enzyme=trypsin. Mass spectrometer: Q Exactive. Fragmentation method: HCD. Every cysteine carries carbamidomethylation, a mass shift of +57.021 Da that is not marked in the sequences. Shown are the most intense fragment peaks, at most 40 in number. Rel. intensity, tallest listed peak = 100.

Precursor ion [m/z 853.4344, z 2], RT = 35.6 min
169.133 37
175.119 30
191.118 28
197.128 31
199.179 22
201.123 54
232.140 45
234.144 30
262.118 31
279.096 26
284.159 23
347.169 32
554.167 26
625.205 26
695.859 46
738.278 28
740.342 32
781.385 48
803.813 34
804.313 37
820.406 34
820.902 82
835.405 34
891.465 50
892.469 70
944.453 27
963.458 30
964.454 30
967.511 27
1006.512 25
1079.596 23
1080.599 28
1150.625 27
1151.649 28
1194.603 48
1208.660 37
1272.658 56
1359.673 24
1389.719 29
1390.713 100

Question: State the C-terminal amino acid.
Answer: Arginine (R).

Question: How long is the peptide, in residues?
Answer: Its length is 15 residues.

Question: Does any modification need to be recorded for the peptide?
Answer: Yes, the peptide is modified: oxidation on M10 and deamidation on N13.

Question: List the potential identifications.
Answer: AFQSPLVQLM[+15.9949]VEN[+0.9840]GR, probability 95%

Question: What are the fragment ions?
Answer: y1 +R (175.119), y2 +G (232.140), y7 (835.405), y8 +Q (963.458), y11 +PLV (1272.658), b3 +AFQ (347.169), b12 (1359.673), y11-CH4SO (1208.660), b9-NH3 (967.511), a2 (191.118), y8 isotope (964.454)

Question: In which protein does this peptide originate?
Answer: Peroxisomal fatty acid beta-oxidation multifunctional protein AIM1-like (LOC104235287, A0A1U7XCC7, Nicotiana sylvestris), residues 554 to 568 (not unique: other genes encoding it, 3).

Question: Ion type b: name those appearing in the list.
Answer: b3 and b12.

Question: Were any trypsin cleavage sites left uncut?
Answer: Missed cleavages: none.